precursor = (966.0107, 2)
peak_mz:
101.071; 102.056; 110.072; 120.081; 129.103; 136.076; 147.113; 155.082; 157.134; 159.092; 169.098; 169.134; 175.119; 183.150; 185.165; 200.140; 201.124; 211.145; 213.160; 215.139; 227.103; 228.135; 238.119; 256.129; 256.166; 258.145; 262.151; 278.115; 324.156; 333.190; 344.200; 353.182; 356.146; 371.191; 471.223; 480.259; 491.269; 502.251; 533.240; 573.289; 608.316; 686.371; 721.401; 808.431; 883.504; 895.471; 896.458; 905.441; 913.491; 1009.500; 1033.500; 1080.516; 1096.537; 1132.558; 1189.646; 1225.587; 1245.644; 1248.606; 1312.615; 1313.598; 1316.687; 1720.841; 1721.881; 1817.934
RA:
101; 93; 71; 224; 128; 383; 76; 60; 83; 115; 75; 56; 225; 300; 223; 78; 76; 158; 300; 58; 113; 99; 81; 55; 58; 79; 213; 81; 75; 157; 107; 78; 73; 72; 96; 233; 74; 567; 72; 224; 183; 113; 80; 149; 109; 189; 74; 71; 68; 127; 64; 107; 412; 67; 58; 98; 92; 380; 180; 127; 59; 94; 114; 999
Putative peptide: LPPEFSAYIQVIAPEEK (confidence 99%)
Chemical formula: C91H139N19O27; Share of listed intensity explained: 42%; Bond coverage: 9 of 16; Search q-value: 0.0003; Organism: Trypanosoma brucei; Residues the ladder does not order: P3-A7, Q10-V11, P14-E16
Matched peaks: immonium Q = 101.071; immonium E = 102.056; immonium F = 120.081; y1-H2O = 129.103; immonium Y = 136.076; y1 = 147.113; a2 = 183.150; b2 = 211.145; y2-H2O = 258.145; int. PPE = 324.156; int. PEE = 356.146; int. PPEF = 471.223; y4 = 502.251; y5 = 573.289; y6 = 686.371; b8 = 905.441; y8 = 913.491; y10 = 1189.646; b11 = 1245.644; y16 = 1817.934

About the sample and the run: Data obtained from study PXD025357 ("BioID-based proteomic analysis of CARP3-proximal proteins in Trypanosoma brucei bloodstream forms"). Sample species: Trypanosoma brucei. Sample details: material: cells; time: bloodstream form. The protease used was trypsin. Analysis was carried out on Q Exactive. These are deconvoluted peaks, so an ion of higher charge, the precursor included, can appear at its 1+ m/z.